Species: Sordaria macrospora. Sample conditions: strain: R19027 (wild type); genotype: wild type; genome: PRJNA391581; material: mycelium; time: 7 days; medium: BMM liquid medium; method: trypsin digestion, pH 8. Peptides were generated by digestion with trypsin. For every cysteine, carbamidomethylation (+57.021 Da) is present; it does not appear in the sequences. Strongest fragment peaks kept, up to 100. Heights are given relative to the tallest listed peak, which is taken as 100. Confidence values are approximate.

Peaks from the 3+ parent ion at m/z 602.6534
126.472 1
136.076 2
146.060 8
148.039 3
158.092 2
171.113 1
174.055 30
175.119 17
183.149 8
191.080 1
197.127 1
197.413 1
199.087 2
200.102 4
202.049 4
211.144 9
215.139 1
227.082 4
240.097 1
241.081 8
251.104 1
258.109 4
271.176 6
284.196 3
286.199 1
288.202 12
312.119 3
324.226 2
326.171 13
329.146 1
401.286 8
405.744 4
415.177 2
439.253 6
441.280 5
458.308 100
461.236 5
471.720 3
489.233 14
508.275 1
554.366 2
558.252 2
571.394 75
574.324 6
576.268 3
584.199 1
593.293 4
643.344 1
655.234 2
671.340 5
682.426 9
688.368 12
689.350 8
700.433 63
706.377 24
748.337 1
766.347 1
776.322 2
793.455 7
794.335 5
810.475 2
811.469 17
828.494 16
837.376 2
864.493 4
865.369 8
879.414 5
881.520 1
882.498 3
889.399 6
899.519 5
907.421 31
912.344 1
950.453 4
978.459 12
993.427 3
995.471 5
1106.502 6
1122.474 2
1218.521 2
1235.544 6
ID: IPIDYSW[Dioxidation]AQELGLIR 0.90
Monoisotopic mass: 1804.9359 Da | Matched intensity: 72% | Source protein: ATP citrate synthase (acl1, A0A8S8ZNB4) | Location: 381-395 | Precursor neutral mass: 1804.938 Da
Fragment matches: 175.119 -> y1 | 288.202 -> y2 | 401.286 -> y3 | 458.308 -> y4 | 571.394 -> y5 | 286.199 -> y5++ | 700.433 -> y6 | 828.494 -> y7 | 211.144 -> b2 | 324.226 -> b3 | 439.253 -> b4 | 689.350 -> b6 | 907.421 -> b7 | 978.459 -> b8 | 1235.544 -> b10 | 158.092 -> y1-NH3 | 271.176 -> y2-NH3 | 441.280 -> y4-NH3 | 554.366 -> y5-NH3 | 682.426 -> y6-H2O | 810.475 -> y7-H2O | 811.469 -> y7-NH3 | 405.744 -> y7-H2O++ | 881.520 -> y8-H2O | 882.498 -> y8-NH3 | 671.340 -> b6-H2O | 889.399 -> b7-H2O | 1218.521 -> b10-NH3 | 183.149 -> a2 | 171.113 -> internal LG | 200.102 -> internal AQ | 240.097 -> internal QE-H2O | 251.104 -> internal YS | 258.109 -> internal QE | 284.196 -> internal LGL | 326.171 -> internal PID | 329.146 -> internal AQE | 489.233 -> internal PIDY | 576.268 -> internal PIDYS | 584.199 -> internal DYSW[Dioxidation] | 794.335 -> internal PIDYSW[Dioxidation] | 136.076 -> imm. Y